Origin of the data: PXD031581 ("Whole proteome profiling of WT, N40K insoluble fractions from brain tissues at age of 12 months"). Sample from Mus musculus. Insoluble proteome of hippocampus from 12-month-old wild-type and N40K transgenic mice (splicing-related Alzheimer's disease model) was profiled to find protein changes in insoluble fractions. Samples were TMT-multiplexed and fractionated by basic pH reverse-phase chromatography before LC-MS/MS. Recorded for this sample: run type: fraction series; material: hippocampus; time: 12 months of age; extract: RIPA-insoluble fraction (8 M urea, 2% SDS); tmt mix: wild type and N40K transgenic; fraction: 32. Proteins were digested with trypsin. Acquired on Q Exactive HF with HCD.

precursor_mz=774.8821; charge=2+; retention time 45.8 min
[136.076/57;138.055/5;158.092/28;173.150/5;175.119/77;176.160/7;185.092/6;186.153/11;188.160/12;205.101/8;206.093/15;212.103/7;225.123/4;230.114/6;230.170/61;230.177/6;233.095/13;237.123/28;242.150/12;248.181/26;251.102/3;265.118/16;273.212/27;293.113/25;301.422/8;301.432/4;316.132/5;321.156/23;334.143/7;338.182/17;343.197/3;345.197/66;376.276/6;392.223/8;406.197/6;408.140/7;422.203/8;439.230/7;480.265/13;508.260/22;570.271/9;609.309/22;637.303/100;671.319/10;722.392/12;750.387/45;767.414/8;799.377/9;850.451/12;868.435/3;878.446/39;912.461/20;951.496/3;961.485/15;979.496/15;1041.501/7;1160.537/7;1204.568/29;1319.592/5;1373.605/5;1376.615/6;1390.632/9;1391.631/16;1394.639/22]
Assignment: [TMT6plex]-DYELQTMTYR
ID confidence: confident
PTMs: a TMT 6/10/11-plex tag on the N-terminus | Monoisotopic mass: 1547.7493 Da | Mass error: +0.2 ppm | Share of listed intensity explained: 78% | Bonds covered: 9 of 9 | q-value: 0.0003 | Protein: Dystonin (Dst, Q91ZU6) | Residues: 1363-1372 | Protein's organism: Mus musculus
Annotated peaks:
| m/z | ion |
|---|---|
| 175.119 | y1 |
| 338.182 | y2 |
| 439.230 | y3 |
| 570.271 | y4 |
| 671.319 | y5 |
| 799.377 | y6 |
| 912.461 | y7 |
| 1041.501 | y8 |
| 1204.568 | y9 |
| 345.197 | b1 |
| 508.260 | b2 |
| 637.303 | b3 |
| 750.387 | b4 |
| 878.446 | b5 |
| 979.496 | b6 |
| 158.092 | y1-NH3 |
| 321.156 | y2-NH3 |
| 422.203 | y3-NH3 |
| 961.485 | b6-H2O |
| 480.265 | a2 |
| 609.309 | a3 |
| 722.392 | a4 |
| 850.451 | a5 |
| 951.496 | a6 |
| 205.101 | int. TM-CO |
| 212.103 | int. QT-H2O |
| 230.114 | int. QT |
| 233.095 | int. TM |
| 237.123 | int. TY-CO |
| 242.150 | int. LQ |
| 265.118 | int. TY |
| 293.113 | int. YE |
| 316.132 | int. TMT-H2O |
| 334.143 | int. TMT |
| 343.197 | int. LQT |
| 406.197 | int. YEL |
| 136.076 | imm(Y) |
| 230.170 | cleaved tag |